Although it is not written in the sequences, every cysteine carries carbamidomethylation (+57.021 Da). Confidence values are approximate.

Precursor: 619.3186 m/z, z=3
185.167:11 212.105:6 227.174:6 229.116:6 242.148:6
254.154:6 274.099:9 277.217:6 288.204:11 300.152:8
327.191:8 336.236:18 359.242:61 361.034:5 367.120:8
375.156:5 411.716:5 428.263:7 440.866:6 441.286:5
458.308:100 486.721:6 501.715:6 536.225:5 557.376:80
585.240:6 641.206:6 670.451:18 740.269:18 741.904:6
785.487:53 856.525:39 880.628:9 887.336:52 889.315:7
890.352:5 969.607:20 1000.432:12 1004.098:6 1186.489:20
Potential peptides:
1. SGETEDVFIADLVVALR with a sodium ion in place of a proton (+21.982 Da); the site is not settled, highly likely, 90%
Protein's organism: Plasmodium falciparum
Precursor neutral mass: 1854.934 Da
Identified fragments: DL internal 229.116, b3 274.099, y2 288.204, y3 359.242, b4 375.156, y4-17 441.286, y4 458.308, y5 557.376, b6 641.206, y6 670.451, b7 740.269, y7 785.487, y8 856.525, b8 887.336, y9 969.607, b9 1000.432, b11 1186.489

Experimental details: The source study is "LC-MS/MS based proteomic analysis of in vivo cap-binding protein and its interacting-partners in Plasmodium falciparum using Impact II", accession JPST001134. Sample from Plasmodium falciparum 3D7. Experimental condition: strain: 3D7. enzyme=trypsin. The spectra were recorded on impact II.